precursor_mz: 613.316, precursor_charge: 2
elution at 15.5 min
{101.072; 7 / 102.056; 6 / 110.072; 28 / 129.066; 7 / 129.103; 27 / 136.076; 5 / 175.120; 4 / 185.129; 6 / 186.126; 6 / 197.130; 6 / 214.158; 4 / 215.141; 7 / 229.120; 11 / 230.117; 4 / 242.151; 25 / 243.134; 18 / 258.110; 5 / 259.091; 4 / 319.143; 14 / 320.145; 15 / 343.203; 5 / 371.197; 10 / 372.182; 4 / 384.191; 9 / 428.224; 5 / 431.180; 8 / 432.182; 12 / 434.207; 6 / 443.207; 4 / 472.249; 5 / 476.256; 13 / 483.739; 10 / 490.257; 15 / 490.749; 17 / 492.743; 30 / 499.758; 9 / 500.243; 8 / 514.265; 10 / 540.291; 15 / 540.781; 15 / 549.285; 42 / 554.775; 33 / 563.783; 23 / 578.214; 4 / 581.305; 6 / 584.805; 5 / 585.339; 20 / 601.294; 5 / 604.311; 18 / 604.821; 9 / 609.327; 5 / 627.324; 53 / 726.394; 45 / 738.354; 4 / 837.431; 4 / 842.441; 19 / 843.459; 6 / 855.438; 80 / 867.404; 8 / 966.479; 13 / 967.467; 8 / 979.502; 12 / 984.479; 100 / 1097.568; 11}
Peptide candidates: {"GAIEEVSRHEV": "high"}
Mods: none | Theoretical neutral mass: 1224.6099 Da | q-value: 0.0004 | Neutral mass: 1224.617 Da
Matched peaks:
{101.072; 7 a2 / 102.056; 6 immonium E / 110.072; 28 immonium H / 129.066; 7 b2 / 129.103; 27 ? / 136.076; 5 ? / 175.120; 4 ? / 185.129; 6 internal-AI / 186.126; 6 ? / 197.130; 6 ? / 214.158; 4 a3 / 215.141; 7 internal-IE-CO / 229.120; 11 y2-H2O / 230.117; 4 ? / 242.151; 25 b3 / 243.134; 18 internal-IE / 258.110; 5 ? / 259.091; 4 ? / 319.143; 14 ? / 320.145; 15 ? / 343.203; 5 a4 / 371.197; 10 b4 / 372.182; 4 internal-IEE / 384.191; 9 y3 / 428.224; 5 y7++ / 431.180; 8 ? / 432.182; 12 ? / 434.207; 6 ? / 443.207; 4 ? / 472.249; 5 ? / 476.256; 13 ? / 483.739; 10 y8-H2O++ / 490.257; 15 b9++ / 490.749; 17 ? / 492.743; 30 y8++ / 499.758; 9 ? / 500.243; 8 b5 / 514.265; 10 ? / 540.291; 15 y4 / 540.781; 15 y9-NH3++ / 549.285; 42 y9++ / 554.775; 33 b10++ / 563.783; 23 ? / 578.214; 4 ? / 581.305; 6 b6-H2O / 584.805; 5 y10++ / 585.339; 20 ? / 601.294; 5 ? / 604.311; 18 parent-H2O++ / 604.821; 9 ? / 609.327; 5 ? / 627.324; 53 y5 / 726.394; 45 y6 / 738.354; 4 ? / 837.431; 4 y7-H2O / 842.441; 19 b8 / 843.459; 6 ? / 855.438; 80 y7 / 867.404; 8 ? / 966.479; 13 y8-H2O / 967.467; 8 ? / 979.502; 12 b9 / 984.479; 100 y8 / 1097.568; 11 y9}

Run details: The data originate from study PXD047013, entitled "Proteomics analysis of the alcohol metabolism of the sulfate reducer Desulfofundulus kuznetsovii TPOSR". Sample origin: Desulfofundulus sp. TPOSR. The sample: strain: TPOSR (DSM 110707); genome: GCF_011393055.1; material: cells; time: mid-exponential phase. Proteolytic enzyme: trypsin. Instrument used: Orbitrap Exploris 480. Fragmentation used: HCD.